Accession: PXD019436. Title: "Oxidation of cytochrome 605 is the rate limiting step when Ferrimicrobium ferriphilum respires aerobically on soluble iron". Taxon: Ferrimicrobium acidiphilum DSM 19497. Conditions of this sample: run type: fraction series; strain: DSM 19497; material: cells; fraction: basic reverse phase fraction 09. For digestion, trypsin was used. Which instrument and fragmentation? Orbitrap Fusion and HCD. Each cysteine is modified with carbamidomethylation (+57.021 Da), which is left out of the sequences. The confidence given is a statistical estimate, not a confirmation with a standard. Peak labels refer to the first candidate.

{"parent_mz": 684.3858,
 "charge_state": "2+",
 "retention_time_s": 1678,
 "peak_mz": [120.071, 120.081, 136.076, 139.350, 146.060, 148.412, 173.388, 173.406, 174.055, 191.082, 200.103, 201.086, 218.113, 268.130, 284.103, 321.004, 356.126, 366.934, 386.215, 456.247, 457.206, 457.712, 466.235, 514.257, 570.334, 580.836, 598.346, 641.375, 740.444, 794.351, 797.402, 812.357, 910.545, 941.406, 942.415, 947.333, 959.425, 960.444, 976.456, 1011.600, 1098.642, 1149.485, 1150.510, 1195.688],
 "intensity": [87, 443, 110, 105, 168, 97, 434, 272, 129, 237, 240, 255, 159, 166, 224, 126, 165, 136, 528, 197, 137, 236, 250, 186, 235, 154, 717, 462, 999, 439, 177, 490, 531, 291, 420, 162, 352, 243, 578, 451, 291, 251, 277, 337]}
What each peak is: 386.215 [y3]; 456.247 [int. PSTGI]; 570.334 [y5]; 598.346 [y12²⁺]; 641.375 [y6]; 740.444 [y7]; 910.545 [y9]; 1011.600 [y10]; 1098.642 [y11]; 1195.688 [y12]
Rank 1: ATPSTGIVAAIPNR [0.99]
Mods: none | Molecular formula: C59H102N18O19 | Theoretical neutral mass: 1366.7569 Da | Mass error: +0.1 ppm | Share of listed intensity explained: 37% | Bond coverage: 8 of 13 | Protein's organism: Ferrimicrobium acidiphilum | Observed mass: 1366.757 Da | Peptide ends: one end was not made by the enzyme